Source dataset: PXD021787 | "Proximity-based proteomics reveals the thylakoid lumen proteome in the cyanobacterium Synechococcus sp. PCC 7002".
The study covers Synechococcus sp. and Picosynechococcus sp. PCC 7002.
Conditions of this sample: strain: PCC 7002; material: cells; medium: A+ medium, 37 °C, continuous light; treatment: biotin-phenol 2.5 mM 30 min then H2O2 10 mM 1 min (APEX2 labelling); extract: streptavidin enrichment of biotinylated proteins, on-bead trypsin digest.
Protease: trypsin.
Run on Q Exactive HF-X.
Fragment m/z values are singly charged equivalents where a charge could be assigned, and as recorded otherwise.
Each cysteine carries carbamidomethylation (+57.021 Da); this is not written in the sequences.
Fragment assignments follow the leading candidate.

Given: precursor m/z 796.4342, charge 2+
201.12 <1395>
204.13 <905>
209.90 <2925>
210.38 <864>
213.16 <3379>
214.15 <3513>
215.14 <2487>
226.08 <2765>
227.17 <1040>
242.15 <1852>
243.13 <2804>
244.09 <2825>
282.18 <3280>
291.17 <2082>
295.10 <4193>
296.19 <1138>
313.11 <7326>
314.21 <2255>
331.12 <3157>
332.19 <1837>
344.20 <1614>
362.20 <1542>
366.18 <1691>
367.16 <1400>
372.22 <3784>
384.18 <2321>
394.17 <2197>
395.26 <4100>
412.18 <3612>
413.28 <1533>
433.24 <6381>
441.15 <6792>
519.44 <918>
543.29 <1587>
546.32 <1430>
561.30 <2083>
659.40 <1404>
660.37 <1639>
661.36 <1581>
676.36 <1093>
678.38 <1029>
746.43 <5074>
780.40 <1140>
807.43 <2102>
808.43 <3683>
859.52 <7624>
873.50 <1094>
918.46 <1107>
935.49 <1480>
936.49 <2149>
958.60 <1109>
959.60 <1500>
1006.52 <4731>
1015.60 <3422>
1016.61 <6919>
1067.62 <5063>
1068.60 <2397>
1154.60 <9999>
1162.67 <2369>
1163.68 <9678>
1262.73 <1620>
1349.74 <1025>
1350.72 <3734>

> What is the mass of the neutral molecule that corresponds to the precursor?
Multiplying (m/z − 1.00728) by 2 gives a neutral mass of 1590.854 Da.

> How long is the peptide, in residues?
The peptide has 15 residues.

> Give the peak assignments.
y2 204.13, y3 291.17, y4 362.20, y5 433.24, y6 561.30, y7 660.37, y8 807.43, y9 935.49, y10 1006.52, b2 243.13, y4-H2O 344.20, y6-H2O 543.29, y9-NH3 918.46, a2 215.14

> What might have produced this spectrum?
IEPVFAQFVQAASGK
Assignment confidence: 0.90

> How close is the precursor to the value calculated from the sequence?
+8.3 ppm, based on a calculated m/z of 796.4276.

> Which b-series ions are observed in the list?
b2.

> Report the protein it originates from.
Photosystem I P700 chlorophyll a apoprotein A2 (psaB, P17155, Picosynechococcus sp.), residues 455 to 469.